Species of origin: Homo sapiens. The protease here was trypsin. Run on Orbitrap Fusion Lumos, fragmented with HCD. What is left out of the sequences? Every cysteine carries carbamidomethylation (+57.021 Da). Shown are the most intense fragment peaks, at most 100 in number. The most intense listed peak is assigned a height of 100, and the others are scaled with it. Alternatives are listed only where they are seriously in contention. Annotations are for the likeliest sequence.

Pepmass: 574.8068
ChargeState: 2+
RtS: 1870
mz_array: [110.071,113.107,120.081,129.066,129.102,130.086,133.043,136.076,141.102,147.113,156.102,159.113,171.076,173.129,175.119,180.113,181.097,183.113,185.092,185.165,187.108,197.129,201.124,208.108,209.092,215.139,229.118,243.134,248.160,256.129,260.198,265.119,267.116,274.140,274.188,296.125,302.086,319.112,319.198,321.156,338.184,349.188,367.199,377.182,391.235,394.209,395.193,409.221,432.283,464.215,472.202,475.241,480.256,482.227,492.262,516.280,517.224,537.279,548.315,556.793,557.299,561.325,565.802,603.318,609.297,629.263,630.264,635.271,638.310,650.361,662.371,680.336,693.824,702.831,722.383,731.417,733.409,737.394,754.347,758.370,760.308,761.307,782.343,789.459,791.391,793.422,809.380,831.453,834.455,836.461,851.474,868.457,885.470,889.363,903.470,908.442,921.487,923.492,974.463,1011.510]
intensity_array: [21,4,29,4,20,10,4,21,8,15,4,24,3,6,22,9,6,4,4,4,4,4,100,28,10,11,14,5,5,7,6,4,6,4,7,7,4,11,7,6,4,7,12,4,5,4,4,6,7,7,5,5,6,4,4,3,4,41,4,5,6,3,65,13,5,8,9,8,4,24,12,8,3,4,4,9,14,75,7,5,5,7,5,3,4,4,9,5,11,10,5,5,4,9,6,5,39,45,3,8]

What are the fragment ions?
120.081 [imm(F)]; 175.119 [y1]; 409.221 [y8-NH3++]; 480.256 [y4]; 482.227 [b5-NH3]; 537.279 [y5]; 565.802 [parent-H2O++]; 650.361 [y6]; 834.455 [y8]; 903.470 [b9]

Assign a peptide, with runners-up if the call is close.
* KGESPLGSFAR (0.98)

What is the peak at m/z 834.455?
m/z 834.455 is assigned as y8, that is, the last 8 residues (SPLGSFAR), charge 1+.

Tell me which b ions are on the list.
b9.